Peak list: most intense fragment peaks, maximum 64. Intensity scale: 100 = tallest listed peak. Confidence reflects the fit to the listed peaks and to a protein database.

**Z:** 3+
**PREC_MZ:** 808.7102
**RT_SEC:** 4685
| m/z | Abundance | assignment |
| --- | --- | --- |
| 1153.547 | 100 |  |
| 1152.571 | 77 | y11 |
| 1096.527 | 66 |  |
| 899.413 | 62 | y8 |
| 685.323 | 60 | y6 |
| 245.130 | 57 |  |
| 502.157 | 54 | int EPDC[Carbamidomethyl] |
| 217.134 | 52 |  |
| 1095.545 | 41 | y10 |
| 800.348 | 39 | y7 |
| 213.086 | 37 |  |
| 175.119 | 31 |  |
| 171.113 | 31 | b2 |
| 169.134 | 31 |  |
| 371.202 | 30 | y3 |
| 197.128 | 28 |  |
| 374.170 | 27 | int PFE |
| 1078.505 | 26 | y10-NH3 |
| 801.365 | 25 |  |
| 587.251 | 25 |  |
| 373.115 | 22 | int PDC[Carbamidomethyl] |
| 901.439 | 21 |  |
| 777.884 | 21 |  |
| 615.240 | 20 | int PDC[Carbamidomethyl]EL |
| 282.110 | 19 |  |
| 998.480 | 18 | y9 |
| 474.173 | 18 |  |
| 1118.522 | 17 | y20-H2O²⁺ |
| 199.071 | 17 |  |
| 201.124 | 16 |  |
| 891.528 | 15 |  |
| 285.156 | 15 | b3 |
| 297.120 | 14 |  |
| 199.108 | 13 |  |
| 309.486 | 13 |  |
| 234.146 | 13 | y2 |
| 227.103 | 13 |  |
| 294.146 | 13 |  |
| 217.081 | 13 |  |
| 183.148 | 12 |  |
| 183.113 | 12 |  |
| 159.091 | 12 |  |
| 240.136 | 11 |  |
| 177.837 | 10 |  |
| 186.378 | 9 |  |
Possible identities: {"VANPFEPDC[Carbamidomethyl]ELGPVVDGEQHSK": "90%"}
Modifications: carbamidomethylation on C9 | Calculated monoisotopic mass: 2423.1063 Da | Cleavages seen: 10 of 21

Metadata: The sample: organism: Cuerna striata; material: spermatostyles (pooled from several males); extract: SDS-PAGE gel slice, in-gel tryptic digest; fraction: gel slice 2. The proteins had been digested by trypsin. Spectra from Orbitrap Fusion Lumos.